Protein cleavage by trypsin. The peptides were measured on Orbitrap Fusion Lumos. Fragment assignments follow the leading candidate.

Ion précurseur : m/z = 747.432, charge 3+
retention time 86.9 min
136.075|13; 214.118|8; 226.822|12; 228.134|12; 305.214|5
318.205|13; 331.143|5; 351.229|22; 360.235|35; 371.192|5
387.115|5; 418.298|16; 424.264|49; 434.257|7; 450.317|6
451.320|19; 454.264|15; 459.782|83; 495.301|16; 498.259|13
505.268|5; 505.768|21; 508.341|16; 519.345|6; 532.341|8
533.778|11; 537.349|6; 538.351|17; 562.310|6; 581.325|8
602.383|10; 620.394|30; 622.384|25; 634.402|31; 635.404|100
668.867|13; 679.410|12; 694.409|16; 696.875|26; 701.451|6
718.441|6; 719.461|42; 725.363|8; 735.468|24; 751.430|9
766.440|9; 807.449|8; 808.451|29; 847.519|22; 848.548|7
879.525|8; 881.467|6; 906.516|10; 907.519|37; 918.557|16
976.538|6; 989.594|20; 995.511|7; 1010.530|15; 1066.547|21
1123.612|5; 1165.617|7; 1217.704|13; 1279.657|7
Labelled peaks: 451.320: y(1) +K(tmtpro); 508.341: y(2) +G; 622.384: y(3) +N; 735.468: y(4) +L; 848.548: y(5) +I; 418.298: b(1) +(tmtpro)-I; 532.341: b(2) +N; 679.410: b(3) +F; 766.440: b(4) +S; 881.467: b(5) +N(deam); 995.511: b(7) +GG; 1066.547: b(8) +A; 1165.617: b(9) +V; 1279.657: b(10) +N; 718.441: y(4)-NH3; 305.214: intact tag
Matches:
* (tmtpro)-INFSN(deam)GGAVNLILNGK(tmtpro) - 0.99
Modified residues: a TMTpro tag on the N-terminus, deamidation on N5 and a TMTpro tag on K16
Molecular formula: C88[13C]14H168N22[15N]4O29
Explained intensity: 18%
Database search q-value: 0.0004
Protein's organism: Bdellovibrio bacteriovorus
Precursor neutral mass: 2239.274 Da
Residues the ladder does not order: none